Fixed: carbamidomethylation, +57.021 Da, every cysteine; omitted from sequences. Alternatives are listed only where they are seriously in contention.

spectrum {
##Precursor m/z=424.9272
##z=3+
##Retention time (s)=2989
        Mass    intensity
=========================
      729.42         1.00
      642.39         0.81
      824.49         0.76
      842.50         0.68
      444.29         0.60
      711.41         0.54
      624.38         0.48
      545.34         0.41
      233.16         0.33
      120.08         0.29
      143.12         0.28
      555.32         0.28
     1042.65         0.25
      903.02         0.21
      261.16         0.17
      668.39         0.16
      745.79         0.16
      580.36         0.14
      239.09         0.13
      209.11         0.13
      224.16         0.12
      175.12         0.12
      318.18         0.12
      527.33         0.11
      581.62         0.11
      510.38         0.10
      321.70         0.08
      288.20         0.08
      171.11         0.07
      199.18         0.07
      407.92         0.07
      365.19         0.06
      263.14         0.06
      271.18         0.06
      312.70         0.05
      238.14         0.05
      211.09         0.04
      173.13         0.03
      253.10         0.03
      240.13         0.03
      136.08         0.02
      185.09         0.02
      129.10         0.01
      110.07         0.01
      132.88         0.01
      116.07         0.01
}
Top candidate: GLFIISPTGVLR (almost certain)
Chemical formula: C60H101N15O15
Precursor mass error: -0.3 ppm
Cleavages seen: 9 of 11
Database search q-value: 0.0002
Ions assigned:
m/z 175.12: y1
m/z 288.20: y2
m/z 444.29: y4
m/z 545.34: y5
m/z 642.39: y6
m/z 321.70: y6++
m/z 729.42: y7
m/z 842.50: y8
m/z 171.11: b2
m/z 318.18: b3
m/z 271.18: y2-NH3
m/z 527.33: y5-H2O
m/z 624.38: y6-H2O
m/z 312.70: y6-H2O++
m/z 711.41: y7-H2O
m/z 824.49: y8-H2O
m/z 143.12: a2
m/z 185.09: int(SP)
m/z 233.16: int(LF-CO)
m/z 261.16: int(LF)
m/z 120.08: imm F

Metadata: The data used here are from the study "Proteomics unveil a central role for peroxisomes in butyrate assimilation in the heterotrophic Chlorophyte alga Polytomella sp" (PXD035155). Derived from Polytomella sp. SAG 198.80. The proteins had been digested by trypsin. MS/MS acquired on Q Exactive HF.